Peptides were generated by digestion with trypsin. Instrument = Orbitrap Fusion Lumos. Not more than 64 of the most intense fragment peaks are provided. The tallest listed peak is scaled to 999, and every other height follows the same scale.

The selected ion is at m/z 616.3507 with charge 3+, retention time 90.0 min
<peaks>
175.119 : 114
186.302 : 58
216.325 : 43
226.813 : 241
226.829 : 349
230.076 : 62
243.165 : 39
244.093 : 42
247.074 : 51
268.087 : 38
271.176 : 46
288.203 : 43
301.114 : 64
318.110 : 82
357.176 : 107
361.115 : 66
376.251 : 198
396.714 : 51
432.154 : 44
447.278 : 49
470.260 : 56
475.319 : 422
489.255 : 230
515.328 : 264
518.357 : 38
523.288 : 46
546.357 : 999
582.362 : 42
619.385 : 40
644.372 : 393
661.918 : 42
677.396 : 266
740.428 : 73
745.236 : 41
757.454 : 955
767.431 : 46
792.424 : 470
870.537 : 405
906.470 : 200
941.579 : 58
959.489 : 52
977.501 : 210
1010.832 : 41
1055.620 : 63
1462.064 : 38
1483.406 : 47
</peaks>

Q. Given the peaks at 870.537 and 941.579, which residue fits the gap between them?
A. The gap equals 71.042 and corresponds to alanine (A), which has a residue mass of 71.037.

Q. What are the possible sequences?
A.
1) [TMTpro]-AVAMDNAILENILR, high

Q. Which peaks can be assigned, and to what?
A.
175.119  y1+
230.076  internal-DN
244.093  internal-EN
247.074  internal-MD
271.176  y2-NH3+
288.203  y2+
301.114  internal-DNA
318.110  internal-AMD
357.176  internal-LEN
361.115  internal-MDN
376.251  b1+
432.154  internal-AMDN
470.260  internal-ILEN
475.319  b2+
515.328  y4+
518.357  a3+
546.357  b3+
644.372  y5+
677.396  b4+
740.428  y6-NH3+
757.454  y6+
792.424  b5+
870.537  y7+
906.470  b6+
941.579  y8+
959.489  b7-H2O+
977.501  b7+
1055.620  y9+